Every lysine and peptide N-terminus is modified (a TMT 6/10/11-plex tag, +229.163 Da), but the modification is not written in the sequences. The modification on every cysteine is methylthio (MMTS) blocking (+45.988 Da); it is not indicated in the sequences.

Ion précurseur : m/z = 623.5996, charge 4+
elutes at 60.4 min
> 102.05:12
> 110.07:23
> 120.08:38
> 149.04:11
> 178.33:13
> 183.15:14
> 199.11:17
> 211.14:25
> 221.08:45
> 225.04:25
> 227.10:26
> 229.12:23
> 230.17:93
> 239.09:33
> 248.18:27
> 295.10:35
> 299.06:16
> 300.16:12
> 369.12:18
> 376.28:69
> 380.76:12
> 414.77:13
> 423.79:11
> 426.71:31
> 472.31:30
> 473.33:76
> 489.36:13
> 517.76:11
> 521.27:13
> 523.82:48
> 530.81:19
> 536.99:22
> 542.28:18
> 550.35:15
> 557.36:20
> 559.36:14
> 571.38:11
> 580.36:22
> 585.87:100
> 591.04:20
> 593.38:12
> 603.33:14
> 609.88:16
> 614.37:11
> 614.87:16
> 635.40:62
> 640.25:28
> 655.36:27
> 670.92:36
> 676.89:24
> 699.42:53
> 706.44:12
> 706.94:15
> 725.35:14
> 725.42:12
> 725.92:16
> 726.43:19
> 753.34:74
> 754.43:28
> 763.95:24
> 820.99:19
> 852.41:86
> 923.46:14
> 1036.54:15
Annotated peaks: 376.28 (y1 +K) | 473.33 (y2 +P) | 699.42 (y4 +PE) | 557.36 (y6++ +GK) | 585.87 (y7++ +G) | 635.40 (y8++ +V) | 670.92 (y9++ +A) | 706.44 (y10++ +A) | 763.95 (y11++ +D) | 640.25 (b4) | 753.34 (b5 +L) | 852.41 (b6 +V) | 542.28 (b4-H3PO4) | 655.36 (b5-H3PO4) | 754.43 (b6-H3PO4) | 725.35 (a5) | 199.11 (internal-PE-CO) | 227.10 (internal-PE) | 229.12 (internal-DL) | 300.16 (internal-LDA) | 472.31 (internal-GGK) | 571.38 (internal-VGGK) | 102.05 (imm E) | 230.17 (tag ion) | 706.94 (y10++ iso1)
Rank 1: AGS[+79.9663]DLVLDAAVGGKPEPK
How sure: 99%
Precursor mass error: -0.4 ppm; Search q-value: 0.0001

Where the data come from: Origin (species): Mus musculus. Sample details: strain: C57BL/6J; material: quadriceps muscle; extract: TiO2 phosphopeptide enrichment (acetyl-lysine flow-through); sex: male; mixed groups: young, aged, aged + Corylin, pooled reference. Enzymatic digestion was performed using trypsin. Instrument | Orbitrap Fusion Lumos.